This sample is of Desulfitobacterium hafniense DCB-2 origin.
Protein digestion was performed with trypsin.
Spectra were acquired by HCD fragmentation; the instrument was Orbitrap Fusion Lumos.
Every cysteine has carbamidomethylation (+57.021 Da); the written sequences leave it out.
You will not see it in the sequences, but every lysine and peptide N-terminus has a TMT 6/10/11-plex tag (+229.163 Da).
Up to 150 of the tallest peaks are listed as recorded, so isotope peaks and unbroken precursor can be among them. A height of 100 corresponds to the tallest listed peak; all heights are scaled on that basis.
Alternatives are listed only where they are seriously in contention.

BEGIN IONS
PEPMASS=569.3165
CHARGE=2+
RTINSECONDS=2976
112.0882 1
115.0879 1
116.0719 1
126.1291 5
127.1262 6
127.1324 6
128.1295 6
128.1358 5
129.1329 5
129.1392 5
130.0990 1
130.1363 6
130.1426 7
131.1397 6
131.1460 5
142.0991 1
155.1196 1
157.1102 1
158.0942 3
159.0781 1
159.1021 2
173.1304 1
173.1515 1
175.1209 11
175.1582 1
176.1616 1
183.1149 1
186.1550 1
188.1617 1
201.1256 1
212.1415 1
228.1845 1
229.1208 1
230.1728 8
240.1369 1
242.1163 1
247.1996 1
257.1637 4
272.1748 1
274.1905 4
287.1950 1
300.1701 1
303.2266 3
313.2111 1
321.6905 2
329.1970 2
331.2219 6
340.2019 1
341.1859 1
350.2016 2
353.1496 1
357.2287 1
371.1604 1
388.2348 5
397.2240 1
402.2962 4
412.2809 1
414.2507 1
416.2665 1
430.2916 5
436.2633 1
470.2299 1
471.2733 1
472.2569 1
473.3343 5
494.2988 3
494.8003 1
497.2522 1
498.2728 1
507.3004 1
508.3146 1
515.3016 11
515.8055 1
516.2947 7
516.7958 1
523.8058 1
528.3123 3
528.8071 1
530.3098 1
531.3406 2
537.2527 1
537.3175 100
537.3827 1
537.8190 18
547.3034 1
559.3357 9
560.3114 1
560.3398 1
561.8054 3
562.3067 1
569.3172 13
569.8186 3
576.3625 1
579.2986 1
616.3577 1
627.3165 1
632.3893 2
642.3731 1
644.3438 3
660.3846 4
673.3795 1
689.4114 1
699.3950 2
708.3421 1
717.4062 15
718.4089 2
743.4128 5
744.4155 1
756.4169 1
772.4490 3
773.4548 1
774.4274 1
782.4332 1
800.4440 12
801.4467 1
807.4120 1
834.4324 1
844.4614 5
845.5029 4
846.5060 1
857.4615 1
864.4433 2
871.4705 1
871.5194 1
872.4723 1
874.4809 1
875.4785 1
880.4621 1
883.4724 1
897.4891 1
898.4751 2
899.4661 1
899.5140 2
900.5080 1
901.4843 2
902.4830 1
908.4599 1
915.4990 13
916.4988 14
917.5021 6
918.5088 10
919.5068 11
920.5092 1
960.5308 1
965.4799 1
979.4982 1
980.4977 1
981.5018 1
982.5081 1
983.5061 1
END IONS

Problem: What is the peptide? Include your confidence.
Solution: TVETGM(+15.99)VR (prob. 99%)

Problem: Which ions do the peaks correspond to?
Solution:
| m/z | ion |
|---|---|
| 537.3175 | prec-CH4SO++ |
| 537.8190 | prec-CH4SO++ isotope |
| 717.4062 | b5 |
| 569.3172 | prec++ |
| 800.4440 | b6-CH4SO |
| 175.1209 | y1 |
| 515.3016 | y5-CH4SO |
| 559.3357 | b3 |
| 230.1728 | tag ion |
| 130.1426 | reporter |
| 130.1363 | reporter |
| 127.1324 | reporter |
| 131.1397 | reporter |
| 127.1262 | reporter |
| 128.1295 | reporter |
| 331.2219 | b1 |
| 430.2916 | b2 |
| 743.4128 | y7-CH4SO |
| 129.1329 | reporter |
| 129.1392 | reporter |
| 126.1291 | reporter |
| 131.1460 | reporter |
| 128.1358 | reporter |
| 274.1905 | y2 |
| 402.2962 | a2 |
| 257.1637 | y2-NH3 |
| 660.3846 | b4 |
| 158.0942 | y1-NH3 |
| 644.3438 | y6-CH4SO |
| 303.2266 | a1 |
| 569.8186 | prec++ isotope |
| 864.4433 | b6 |
| 531.3406 | a3 |
| 632.3893 | a4 |
| 899.5140 | b7-CH4SO |
| 699.3950 | b5-H2O |
| 718.4089 | b5 isotope |
| 414.2507 | y4-CH4SO |
| 801.4467 | b6-CH4SO isotope |
| 560.3114 | prec-H2O++ |
| 112.0882 | immonium R-NH3 |
| 579.2986 | y5 |
| 744.4155 | y7-CH4SO isotope |
| 642.3731 | b4-H2O |
| 689.4114 | a5 |
| 807.4120 | y7 |
| 357.2287 | y3-CH4SO |
| 708.3421 | y6 |
| 560.3398 | b3 isotope |
| 412.2809 | b2-H2O |
| 157.1102 | y1-H2O |

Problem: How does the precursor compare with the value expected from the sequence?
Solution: The calculated m/z equals 569.3104; accordingly, the error equals +10.7 ppm.

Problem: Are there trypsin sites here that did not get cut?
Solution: Count: 0.

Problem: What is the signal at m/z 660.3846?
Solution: m/z 660.3846 corresponds to b4, i.e. the first 4 residues (TVET), charge 1+.